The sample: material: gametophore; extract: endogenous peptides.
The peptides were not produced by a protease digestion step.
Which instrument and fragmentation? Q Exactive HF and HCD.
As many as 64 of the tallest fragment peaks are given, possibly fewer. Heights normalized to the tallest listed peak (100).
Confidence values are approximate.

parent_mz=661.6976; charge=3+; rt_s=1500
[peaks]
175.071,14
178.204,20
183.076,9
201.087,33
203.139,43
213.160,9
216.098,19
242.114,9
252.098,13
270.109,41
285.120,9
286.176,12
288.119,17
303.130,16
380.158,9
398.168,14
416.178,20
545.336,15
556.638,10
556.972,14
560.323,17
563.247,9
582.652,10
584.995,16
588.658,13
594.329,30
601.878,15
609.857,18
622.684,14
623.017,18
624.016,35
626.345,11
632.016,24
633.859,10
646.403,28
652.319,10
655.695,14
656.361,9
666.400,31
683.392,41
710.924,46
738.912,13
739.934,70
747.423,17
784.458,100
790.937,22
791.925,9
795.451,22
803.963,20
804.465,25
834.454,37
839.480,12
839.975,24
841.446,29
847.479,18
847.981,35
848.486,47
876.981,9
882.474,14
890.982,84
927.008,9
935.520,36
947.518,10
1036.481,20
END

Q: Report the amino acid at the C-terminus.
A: Alanine, i.e. A.

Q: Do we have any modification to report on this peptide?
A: Yes. To be listed: acetylation on the N-terminus.

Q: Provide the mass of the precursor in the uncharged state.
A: With 1.00728 as the proton mass, (m/z − 1.00728) × 3 = 1982.071 Da.

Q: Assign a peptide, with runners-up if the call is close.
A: (ac)-ASSQFEGGKVRHKQVVLA
Conf.: firm, 99%

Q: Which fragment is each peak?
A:
m/z 203.139: y2
m/z 646.403: y12^2
m/z 710.924: y13^2
m/z 784.458: y14^2
m/z 848.486: y15^2
m/z 935.520: y17^2
m/z 624.016: y17^3
m/z 201.087: b2
m/z 288.119: b3
m/z 416.178: b4
m/z 563.247: b5
m/z 841.446: b15^2
m/z 890.982: b16^2
m/z 947.518: b17^2
m/z 839.480: y15-18^2
m/z 839.975: y15-17^2
m/z 927.008: y17-17^2
m/z 183.076: b2-18
m/z 270.109: b3-18
m/z 398.168: b4-18
m/z 655.695: precursor-18^3
m/z 175.071: internal-SS
m/z 213.160: internal-VL
m/z 216.098: internal-SQ
m/z 285.120: internal-SSQ-18
m/z 303.130: internal-SSQ